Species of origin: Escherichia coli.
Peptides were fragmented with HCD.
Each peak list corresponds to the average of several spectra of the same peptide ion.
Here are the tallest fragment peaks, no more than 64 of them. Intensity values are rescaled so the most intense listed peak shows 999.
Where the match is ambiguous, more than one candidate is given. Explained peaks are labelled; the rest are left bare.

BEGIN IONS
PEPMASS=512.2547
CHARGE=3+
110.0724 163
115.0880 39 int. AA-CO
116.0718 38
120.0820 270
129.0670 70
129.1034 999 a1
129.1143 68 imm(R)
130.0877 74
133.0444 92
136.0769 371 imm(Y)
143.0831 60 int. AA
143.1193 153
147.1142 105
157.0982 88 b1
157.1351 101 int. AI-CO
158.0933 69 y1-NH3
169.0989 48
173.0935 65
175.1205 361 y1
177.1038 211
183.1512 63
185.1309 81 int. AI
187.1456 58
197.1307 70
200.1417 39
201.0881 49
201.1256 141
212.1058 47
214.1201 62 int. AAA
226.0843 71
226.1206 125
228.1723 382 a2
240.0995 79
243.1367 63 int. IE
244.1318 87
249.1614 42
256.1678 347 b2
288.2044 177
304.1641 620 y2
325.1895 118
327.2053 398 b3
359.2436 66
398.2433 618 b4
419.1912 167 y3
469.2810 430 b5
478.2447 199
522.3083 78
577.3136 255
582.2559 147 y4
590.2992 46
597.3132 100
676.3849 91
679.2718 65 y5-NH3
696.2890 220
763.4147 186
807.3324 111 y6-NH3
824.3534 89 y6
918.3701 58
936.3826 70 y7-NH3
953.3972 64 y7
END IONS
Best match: (+57.02)-VVAAAIEQNYDER (99%)
Molecular formula: C65H103N19O24
Bond coverage: 11 of 12
Source protein: Proline--tRNA ligase (proS, P16659)
Taxon: Escherichia coli
Stretches of unproven order: Q8-N9